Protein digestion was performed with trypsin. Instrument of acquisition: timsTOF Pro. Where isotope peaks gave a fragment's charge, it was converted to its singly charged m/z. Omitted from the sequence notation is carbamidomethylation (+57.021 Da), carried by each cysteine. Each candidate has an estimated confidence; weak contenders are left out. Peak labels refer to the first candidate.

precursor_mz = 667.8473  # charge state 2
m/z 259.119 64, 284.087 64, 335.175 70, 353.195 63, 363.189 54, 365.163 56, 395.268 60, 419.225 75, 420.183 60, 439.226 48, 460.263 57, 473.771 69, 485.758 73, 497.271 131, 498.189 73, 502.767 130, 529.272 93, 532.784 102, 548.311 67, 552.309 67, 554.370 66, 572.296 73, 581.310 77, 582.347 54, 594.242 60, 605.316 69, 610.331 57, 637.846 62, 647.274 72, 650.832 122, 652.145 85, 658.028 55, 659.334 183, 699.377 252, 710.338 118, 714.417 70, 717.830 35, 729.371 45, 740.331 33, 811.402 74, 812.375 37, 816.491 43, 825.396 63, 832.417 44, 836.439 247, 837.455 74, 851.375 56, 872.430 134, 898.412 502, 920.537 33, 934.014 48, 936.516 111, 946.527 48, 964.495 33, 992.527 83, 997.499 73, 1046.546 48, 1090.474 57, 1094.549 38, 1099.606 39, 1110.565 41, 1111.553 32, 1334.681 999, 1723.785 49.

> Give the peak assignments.
y3 439.226 | y4 552.309 | y11^2 610.331 | precursor-NH3^2 659.334 | y5 699.377 | y6 836.439 | y8 992.527 | y9-NH3 1046.546 | precursor 1334.681

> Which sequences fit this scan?
DGVAGVHFIYTR
Confidence: very strong, 99%